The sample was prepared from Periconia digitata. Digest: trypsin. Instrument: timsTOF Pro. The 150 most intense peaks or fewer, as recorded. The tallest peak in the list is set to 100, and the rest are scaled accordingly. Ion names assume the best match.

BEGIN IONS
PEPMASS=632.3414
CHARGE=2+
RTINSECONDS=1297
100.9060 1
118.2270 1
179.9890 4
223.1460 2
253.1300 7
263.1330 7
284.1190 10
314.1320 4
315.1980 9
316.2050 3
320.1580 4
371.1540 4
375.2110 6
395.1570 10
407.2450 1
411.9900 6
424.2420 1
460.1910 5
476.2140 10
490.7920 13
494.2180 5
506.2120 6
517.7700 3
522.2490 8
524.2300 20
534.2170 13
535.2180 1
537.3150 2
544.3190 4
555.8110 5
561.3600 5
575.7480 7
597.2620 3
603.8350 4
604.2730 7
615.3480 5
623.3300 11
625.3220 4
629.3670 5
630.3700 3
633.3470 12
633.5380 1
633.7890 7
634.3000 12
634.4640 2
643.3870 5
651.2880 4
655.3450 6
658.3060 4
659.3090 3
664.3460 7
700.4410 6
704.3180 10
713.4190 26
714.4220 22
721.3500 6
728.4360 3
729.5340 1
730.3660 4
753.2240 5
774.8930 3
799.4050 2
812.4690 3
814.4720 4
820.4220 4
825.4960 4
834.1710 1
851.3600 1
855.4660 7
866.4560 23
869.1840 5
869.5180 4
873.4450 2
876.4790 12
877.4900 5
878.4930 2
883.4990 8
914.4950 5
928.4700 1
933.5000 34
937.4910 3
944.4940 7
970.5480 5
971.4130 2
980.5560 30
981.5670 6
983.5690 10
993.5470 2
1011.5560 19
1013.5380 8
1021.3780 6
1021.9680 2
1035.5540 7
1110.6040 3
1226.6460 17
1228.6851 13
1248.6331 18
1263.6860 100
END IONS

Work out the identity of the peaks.
- y2, 253.13
- y7, 812.47
- y8, 883.50
- y9, 980.56
- y9^2, 490.79
- y11^2, 603.84
- b3, 284.12
- b8, 799.41
- b10, 1011.56
- b10-18, 993.55
- precursor-18^2, 623.33
- y9 13C, 981.57

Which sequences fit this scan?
{"GPEPAPLHIVPH": "almost certain"}

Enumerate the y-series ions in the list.
y2, y7, y8, y9 and y11.

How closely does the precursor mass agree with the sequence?
Calculation gives m/z 632.3459, hence an error of -7.0 ppm.